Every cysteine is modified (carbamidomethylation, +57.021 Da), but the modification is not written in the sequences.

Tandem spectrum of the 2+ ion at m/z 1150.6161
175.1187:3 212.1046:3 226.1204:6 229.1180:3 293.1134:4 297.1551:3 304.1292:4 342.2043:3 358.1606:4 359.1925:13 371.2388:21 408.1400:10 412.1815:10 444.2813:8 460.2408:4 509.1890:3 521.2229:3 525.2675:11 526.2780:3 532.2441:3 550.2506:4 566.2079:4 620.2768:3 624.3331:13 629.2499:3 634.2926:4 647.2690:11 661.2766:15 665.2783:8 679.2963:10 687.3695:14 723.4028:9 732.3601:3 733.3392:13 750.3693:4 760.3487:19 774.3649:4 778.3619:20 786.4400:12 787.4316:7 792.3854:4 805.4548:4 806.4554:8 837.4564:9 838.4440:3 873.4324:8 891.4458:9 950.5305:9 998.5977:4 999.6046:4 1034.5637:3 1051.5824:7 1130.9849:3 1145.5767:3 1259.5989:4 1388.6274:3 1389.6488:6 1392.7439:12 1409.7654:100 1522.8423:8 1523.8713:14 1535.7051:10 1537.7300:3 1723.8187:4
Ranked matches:
1) VGTYEDLIPQADLVVNLTPDK (prob. 90%)
Modifications: none
Chemical formula: C103H166N24O35
Calculated mass: 2299.1947 Da
Matched intensity: 61%
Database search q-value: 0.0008
Measured neutral mass: 2299.218 Da
Residues the ladder does not order: V1-E5, P9-D12, L13-V14, N16-L17, P19-K21
Peak annotations:
175.1187 3 ?
212.1046 3 ?
226.1204 6 int PQ
229.1180 3 int DL
293.1134 4 int YE
297.1551 3 int PQA
304.1292 4 ?
342.2043 3 int DLI
358.1606 4 int EDL
359.1925 13 y(3)
371.2388 21 ?
408.1400 10 int YED
412.1815 10 int PQAD
444.2813 8 ?
460.2408 4 y(4)
509.1890 3 int TYED
521.2229 3 int YEDL
525.2675 11 int PQADL
526.2780 3 ?
532.2441 3 b(5)-H2O
550.2506 4 b(5)
566.2079 4 ?
620.2768 3 ?
624.3331 13 int PQADLV
629.2499 3 ?
634.2926 4 ?
647.2690 11 b(6)-H2O
661.2766 15 ?
665.2783 8 b(6)
679.2963 10 ?
687.3695 14 y(6)
723.4028 9 ?
732.3601 3 ?
733.3392 13 ?
750.3693 4 a(7)
760.3487 19 b(7)-H2O
774.3649 4 ?
778.3619 20 b(7)
786.4400 12 y(7)
787.4316 7 ?
792.3854 4 ?
805.4548 4 ?
806.4554 8 ?
837.4564 9 ?
838.4440 3 ?
873.4324 8 b(8)-H2O
891.4458 9 b(8)
950.5305 9 ?
998.5977 4 y(9)
999.6046 4 y(9) isotope
1034.5637 3 ?
1051.5824 7 ?
1130.9849 3 ?
1145.5767 3 ?
1259.5989 4 ?
1388.6274 3 ?
1389.6488 6 ?
1392.7439 12 y(13)-NH3
1409.7654 100 y(13)
1522.8423 8 y(14)
1523.8713 14 ?
1535.7051 10 ?
1537.7300 3 ?
1723.8187 4 ?

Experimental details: Cleavage enzyme: trypsin. Recorded with HCD fragmentation (instrument: Q Exactive HF).